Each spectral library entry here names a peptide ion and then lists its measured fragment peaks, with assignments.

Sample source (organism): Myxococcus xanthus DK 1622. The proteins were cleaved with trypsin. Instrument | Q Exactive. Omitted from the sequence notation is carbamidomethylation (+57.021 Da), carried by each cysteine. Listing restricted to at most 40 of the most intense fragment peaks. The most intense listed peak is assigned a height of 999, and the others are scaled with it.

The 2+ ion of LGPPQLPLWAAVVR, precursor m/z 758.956
110.072 59
115.087 22
120.081 106
127.087 103 int. GP-CO
129.102 105
136.076 73
147.113 40
155.081 82 int. GP
157.133 35
159.092 36 W immonium
171.113 55 b2
173.128 38
175.119 165 y1
183.149 45
185.129 21
185.164 21
187.144 53
201.123 56
215.139 35
226.118 159 int. PQ
227.176 41
242.150 38 int. QL
268.165 56 b3
323.171 103 int. PPQ
339.202 90 int. PQL
380.192 55 int. GPPQ
408.258 71
436.255 138 int. PPQL
476.252 38 b5-NH3
493.278 99 b5
515.330 42 y5
606.361 92 b6
625.378 98 y11 2+
673.900 999 y12 2+
700.377 23
701.401 50
911.545 878 y8
1024.633 157 y9
1152.684 75 y10
1249.742 389 y11
Conf.: secure

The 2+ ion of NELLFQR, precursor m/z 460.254
69.071 44
70.066 129
72.082 92
74.061 201
84.045 126 E-H2O immonium
84.081 289
86.097 885 L/I immonium
87.056 75 a1
88.040 103
101.071 136 Q immonium
102.055 108 E immonium
110.072 48
120.081 326 F immonium
129.102 999
141.102 43
169.097 47
175.119 113 y1
186.124 262
199.071 56
201.123 166
215.139 101
216.098 121 a2
226.082 75 b2-H2O
231.113 97
244.093 219 b2
249.123 48
259.108 71
276.133 56
303.177 39 y2
312.155 39
315.166 40
330.166 101
357.177 64 b3
387.163 45
391.159 46
441.198 46
450.246 124 y3
563.332 153 y4
676.414 129 y5
705.317 39
Conf.: secure